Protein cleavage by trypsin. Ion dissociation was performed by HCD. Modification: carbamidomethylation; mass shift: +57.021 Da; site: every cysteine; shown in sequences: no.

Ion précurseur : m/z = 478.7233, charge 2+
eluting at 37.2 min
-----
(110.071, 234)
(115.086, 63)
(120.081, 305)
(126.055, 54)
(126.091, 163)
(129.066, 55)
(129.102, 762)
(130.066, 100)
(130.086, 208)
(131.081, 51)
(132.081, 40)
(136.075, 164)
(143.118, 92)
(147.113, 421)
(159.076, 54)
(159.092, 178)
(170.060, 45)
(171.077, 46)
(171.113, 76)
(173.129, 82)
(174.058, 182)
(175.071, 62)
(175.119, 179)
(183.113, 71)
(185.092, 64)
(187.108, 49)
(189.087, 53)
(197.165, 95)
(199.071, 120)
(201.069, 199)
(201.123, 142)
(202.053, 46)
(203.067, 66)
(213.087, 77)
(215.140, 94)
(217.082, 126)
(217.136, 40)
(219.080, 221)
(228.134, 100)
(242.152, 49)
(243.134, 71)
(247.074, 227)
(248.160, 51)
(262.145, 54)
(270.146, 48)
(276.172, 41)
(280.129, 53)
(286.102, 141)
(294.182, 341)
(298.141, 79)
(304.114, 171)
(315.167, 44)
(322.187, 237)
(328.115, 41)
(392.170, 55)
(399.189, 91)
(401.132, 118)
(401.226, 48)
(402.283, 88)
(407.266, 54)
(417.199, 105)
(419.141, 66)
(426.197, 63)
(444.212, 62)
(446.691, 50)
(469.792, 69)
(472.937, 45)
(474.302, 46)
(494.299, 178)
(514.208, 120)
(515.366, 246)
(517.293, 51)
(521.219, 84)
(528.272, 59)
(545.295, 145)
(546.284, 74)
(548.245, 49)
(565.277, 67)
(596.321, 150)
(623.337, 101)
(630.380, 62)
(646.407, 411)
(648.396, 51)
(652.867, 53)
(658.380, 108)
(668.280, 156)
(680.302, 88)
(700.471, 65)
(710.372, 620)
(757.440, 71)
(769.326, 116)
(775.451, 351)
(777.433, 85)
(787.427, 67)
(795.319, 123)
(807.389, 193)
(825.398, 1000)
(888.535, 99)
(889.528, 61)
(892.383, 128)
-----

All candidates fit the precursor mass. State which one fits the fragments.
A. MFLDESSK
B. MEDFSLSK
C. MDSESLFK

The peptide is MDSESLFK (C).

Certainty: secure, 99%
Matched peaks:
y7: 825.398
y1-H2O: 129.102
y6: 710.372
y1: 147.113
y2: 294.182
F immonium: 120.081
b2: 247.074
a2: 219.080
y1-NH3: 130.086
y7-H2O: 807.389
y4: 494.299
int. SES: 304.114
int. SES-H2O: 286.102
int. SESL: 417.199
y5: 623.337
int. DSES: 419.141
y3: 407.266
y2-H2O: 276.172